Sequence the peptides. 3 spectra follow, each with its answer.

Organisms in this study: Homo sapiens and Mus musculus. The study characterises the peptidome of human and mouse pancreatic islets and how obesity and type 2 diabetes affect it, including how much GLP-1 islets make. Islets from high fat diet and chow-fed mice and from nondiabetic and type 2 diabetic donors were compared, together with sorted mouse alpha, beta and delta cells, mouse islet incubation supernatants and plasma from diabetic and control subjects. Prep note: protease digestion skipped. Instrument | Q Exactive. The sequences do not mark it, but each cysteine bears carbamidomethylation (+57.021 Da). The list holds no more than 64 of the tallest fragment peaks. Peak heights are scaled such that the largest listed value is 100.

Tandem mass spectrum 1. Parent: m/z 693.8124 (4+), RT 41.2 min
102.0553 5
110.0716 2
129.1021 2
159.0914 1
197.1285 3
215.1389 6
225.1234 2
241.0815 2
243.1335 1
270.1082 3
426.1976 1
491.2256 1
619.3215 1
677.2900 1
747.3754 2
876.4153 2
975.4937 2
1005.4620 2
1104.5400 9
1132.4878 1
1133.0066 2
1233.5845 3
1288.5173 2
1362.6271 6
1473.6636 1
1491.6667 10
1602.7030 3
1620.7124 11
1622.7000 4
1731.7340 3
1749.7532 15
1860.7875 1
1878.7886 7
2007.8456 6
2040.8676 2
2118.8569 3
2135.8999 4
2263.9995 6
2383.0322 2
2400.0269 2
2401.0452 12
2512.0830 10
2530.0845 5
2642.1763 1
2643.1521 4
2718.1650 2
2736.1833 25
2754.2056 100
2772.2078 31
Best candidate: ELEHKQEEEEEEEERLSREWE
Confidence: 99%
Mods: none
Monoisotopic mass: 2771.2158 Da
Precursor error: +1.7 ppm
Intensity explained: 54%
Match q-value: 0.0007
What each peak is: a1 (102.0553), Imm-H (110.0716), Imm-W (159.0914), a2 (215.1389), b2-H2O (225.1234), b2 (243.1335), b4-H2O (491.2256), b5-H2O (619.3215), b6-H2O (747.3754), b7-H2O (876.4153), y7 (975.4937), b8-H2O (1005.4620), y8 (1104.5400), y17++ (1132.4878), y17++ 13C (1133.0066), y9 (1233.5845), y10 (1362.6271), y11-H2O (1473.6636), y11 (1491.6667), y12-H2O (1602.7030), y12 (1620.7124), y13-H2O (1731.7340), y13 (1749.7532), y14-H2O (1860.7875), y14 (1878.7886), y15 (2007.8456), y16-NH3 (2118.8569), y16 (2135.8999), y17 (2263.9995), y18-H2O (2383.0322), y18 (2401.0452), y19-H2O (2512.0830), y19 (2530.0845), y20 (2643.1521), p (2772.2078)

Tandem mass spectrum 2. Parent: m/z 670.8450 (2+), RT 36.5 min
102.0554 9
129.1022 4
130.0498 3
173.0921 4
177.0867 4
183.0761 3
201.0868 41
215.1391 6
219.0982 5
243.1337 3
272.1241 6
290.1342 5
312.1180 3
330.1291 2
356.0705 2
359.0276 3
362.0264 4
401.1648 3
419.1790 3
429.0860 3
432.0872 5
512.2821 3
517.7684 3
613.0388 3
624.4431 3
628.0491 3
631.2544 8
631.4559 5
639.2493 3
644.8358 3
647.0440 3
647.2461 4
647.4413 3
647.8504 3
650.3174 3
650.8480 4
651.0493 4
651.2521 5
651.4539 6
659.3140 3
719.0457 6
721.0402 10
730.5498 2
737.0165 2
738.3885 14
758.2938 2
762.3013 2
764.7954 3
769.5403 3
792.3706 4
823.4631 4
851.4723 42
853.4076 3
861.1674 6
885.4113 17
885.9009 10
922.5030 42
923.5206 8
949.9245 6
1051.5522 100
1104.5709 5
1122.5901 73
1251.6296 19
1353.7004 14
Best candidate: RPLNEQIAEAEA
Confidence: 99%
Mods: none
Monoisotopic mass: 1339.6732 Da
Precursor error: +1.7 ppm
Intensity explained: 65%
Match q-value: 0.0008
What each peak is: Imm-E (102.0554), y2-H2O (201.0868), y2 (219.0982), y3-H2O (272.1241), y3 (290.1342), internal EAE-H2O (312.1180), internal EAE (330.1291), y4-H2O (401.1648), y4 (419.1790), b9-NH3++ (517.7684), b6 (738.3885), b7 (851.4723), b8 (922.5030), b8 13C (923.5206), b9 (1051.5522), b10-H2O (1104.5709), b10 (1122.5901), b11 (1251.6296)

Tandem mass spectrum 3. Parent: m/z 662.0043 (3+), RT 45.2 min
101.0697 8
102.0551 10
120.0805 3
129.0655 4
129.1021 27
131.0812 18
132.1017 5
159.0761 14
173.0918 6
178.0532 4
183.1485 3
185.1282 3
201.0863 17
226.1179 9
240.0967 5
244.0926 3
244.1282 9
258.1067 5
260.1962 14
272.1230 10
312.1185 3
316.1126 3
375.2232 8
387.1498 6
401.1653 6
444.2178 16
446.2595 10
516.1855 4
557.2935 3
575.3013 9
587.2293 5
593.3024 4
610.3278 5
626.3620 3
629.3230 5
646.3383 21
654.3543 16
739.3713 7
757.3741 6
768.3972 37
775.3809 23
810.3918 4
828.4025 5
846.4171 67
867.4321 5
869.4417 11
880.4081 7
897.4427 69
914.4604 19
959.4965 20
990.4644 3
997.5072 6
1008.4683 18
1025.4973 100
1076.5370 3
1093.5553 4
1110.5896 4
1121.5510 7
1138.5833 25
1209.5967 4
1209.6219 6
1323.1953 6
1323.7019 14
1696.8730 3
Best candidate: SAERPLNEQIAEAEADKI
Confidence: 99%
Mods: none
Monoisotopic mass: 1982.9909 Da
Precursor error: +0.1 ppm
Intensity explained: 81%
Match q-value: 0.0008
What each peak is: Imm-Q (101.0697), Imm-E (102.0551), a2 (131.0812), y1 (132.1017), b2 (159.0761), internal AE-CO (173.0918), internal IA (185.1282), internal AE (201.0863), internal EQ-H2O (240.0967), internal NE (244.0926), internal DK (244.1282), internal EQ (258.1067), y2 (260.1962), internal AEA (272.1230), internal EAD (316.1126), y3 (375.2232), internal AEAD (387.1498), internal AEAE (401.1653), b4 (444.2178), y4 (446.2595), y5-H2O (557.2935), y5 (575.3013), a6 (626.3620), y6 (646.3383), b6 (654.3543), y7-H2O (757.3741), b7 (768.3972), y7 (775.3809), y8-H2O (828.4025), y8 (846.4171), a8 (869.4417), b8-NH3 (880.4081), b8 (897.4427), y9 (959.4965), a9 (997.5072), b9-NH3 (1008.4683), b9 (1025.4973), a10 (1110.5896), b10-NH3 (1121.5510), b10 (1138.5833), b11 (1209.6219), y15 (1696.8730)